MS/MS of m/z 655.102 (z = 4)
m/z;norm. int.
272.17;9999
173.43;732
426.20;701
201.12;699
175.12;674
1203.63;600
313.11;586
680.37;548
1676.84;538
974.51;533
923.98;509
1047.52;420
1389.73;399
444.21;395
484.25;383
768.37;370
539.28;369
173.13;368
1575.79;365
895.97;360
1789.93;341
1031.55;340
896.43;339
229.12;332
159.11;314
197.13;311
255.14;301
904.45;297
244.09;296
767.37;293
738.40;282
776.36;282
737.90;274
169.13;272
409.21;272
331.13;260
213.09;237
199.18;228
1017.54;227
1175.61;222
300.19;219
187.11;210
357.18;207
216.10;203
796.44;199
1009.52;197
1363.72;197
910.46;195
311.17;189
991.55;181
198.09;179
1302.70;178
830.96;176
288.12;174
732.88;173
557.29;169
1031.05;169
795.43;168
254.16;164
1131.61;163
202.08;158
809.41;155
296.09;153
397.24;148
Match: IDQSILTGESVSVIKHTEPVPDPR
Est. probability: 0.99
Modifications: none | Formula: C114H189N31O39 | Monoisotopic mass: 2616.3759 Da | Cleavages seen: 17 of 23 | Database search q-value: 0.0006 | Source protein: Calcium-transporting ATPase (atp2a1l, A0A1S3NFL1) | Species: Salmo salar | Precursor neutral mass: 2616.379 Da
Peak assignments: [(159.11, "internal SV-CO"), (169.13, "internal PV-CO"), (175.12, "y1"), (187.11, "internal SV"), (197.13, "internal PV"), (198.09, "internal QS-H2O"), (201.12, "a2"), (213.09, "internal PD"), (216.10, "internal QS"), (229.12, "b2"), (244.09, "internal DQ"), (254.16, "y2-H2O"), (255.14, "y2-NH3"), (272.17, "y2"), (288.12, "internal TGE"), (300.19, "internal SVI"), (313.11, "internal DQS-H2O"), (331.13, "internal DQS"), (357.18, "b3"), (409.21, "internal PVPD"), (426.20, "b4-H2O"), (444.21, "b4"), (484.25, "y4"), (539.28, "b5-H2O"), (557.29, "b5"), (680.37, "y6"), (737.90, "y13^2+"), (738.40, "y13^2+ 13C"), (809.41, "y7"), (830.96, "y15^2+"), (910.46, "y8"), (923.98, "y17^2+"), (974.51, "y18^2+"), (1009.52, "b19-NH3^2+"), (1031.05, "y19^2+"), (1031.55, "y19^2+ 13C"), (1047.52, "y9"), (1175.61, "y10"), (1789.93, "y16")]

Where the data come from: The digest was prepared with trypsin. MS instrument: Orbitrap Fusion | fragmentation: HCD.